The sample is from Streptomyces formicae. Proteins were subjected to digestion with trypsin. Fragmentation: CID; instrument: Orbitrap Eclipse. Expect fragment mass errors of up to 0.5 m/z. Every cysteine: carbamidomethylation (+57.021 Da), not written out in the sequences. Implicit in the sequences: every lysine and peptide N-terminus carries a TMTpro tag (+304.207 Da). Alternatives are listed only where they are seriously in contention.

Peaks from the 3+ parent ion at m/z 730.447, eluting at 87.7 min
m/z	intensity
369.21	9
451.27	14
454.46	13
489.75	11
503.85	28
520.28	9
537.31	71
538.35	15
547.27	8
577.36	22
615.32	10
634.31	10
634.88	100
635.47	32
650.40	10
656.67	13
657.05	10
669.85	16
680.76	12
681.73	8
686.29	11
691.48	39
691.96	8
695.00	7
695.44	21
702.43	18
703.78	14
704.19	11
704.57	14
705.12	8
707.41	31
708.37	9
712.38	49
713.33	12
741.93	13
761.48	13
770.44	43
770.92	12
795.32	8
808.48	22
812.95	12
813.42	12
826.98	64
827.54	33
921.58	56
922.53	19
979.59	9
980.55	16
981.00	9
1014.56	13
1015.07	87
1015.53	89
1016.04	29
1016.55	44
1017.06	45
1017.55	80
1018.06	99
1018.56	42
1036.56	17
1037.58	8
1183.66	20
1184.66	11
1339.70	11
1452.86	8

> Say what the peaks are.
537.31	y5
650.40	y6 +L
707.41	y7 +G
808.48	y8 +T
921.58	y9 +L
1036.56	y10 +D
1183.66	y11 +F
1339.70	y13 +GV
1452.86	y14 +L
369.21	b1²⁺ +K
454.46	b3²⁺ +LG
503.85	b4²⁺ +V
577.36	b5²⁺ +F
634.88	b6²⁺ +D
691.48	b7²⁺ +L
741.93	b8²⁺ +T
770.44	b9²⁺ +G
826.98	b10²⁺ +L
520.28	y5-NH3
761.48	b9-H2O²⁺
538.35	y5+i
708.37	y7+i
922.53	y9+i
1037.58	y10+i
1184.66	y11+i

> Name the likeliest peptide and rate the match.
KLGVFDLTGLPPAPR, probability 99%

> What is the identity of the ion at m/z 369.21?
You are looking at b1²⁺ at m/z 369.21, which corresponds to the first residue (K), charge 2+.

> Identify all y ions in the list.
y5, y6, y7, y8, y9, y10, y11, y13 and y14.